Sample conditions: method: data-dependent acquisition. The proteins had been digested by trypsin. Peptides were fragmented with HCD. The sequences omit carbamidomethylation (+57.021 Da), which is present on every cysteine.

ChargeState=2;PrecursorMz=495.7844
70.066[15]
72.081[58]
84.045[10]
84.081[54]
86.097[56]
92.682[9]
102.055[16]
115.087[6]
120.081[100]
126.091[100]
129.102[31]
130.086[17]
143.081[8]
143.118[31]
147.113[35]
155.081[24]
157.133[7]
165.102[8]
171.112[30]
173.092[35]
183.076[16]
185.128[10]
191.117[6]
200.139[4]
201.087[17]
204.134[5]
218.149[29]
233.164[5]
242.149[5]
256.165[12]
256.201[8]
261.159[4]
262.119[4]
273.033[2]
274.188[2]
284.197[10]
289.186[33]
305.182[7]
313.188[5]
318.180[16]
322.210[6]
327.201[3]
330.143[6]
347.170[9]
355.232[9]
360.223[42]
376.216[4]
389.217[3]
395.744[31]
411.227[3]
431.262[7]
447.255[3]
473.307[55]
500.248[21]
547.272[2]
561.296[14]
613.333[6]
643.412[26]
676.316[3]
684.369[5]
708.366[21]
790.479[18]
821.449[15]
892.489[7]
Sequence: EAFK(ac)LAAAK
Match probability: 90%
Mods: acetylation on K4; Chemical formula: C46H75N11O13; Explained intensity: 77%; Bond coverage: 8 of 8; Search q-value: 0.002; Measured neutral mass: 989.554 Da; Order not shown by the fragments: none
Explained peaks:
147.113  y1
218.149  y2
289.186  y3
360.223  y4
473.307  y5
643.412  y6
322.210  y6++
790.479  y7
395.744  y7++
431.262  y8++
201.087  b2
129.102  y1-H2O
130.086  y1-NH3
200.139  y2-H2O
183.076  b2-H2O
330.143  b3-H2O
500.248  b4-H2O
613.333  b5-H2O
684.369  b6-H2O
102.055  a1
173.092  a2
115.087  int(AA-CO)
143.081  int(AA)
157.133  int(LA-CO)
185.128  int(LA)
256.165  int(LAA)
256.201  int(K(ac)L-CO)
284.197  int(K(ac)L)
318.180  int(FK(ac))
327.201  int(LAAA)
355.232  int(K(ac)LA)
389.217  int(AFK(ac))
84.045  immonium E-H2O
84.081  immonium K-NH3
86.097  immonium L/I
120.081  immonium F
126.091  immonium K(ac)-NH3
143.118  immonium K(ac)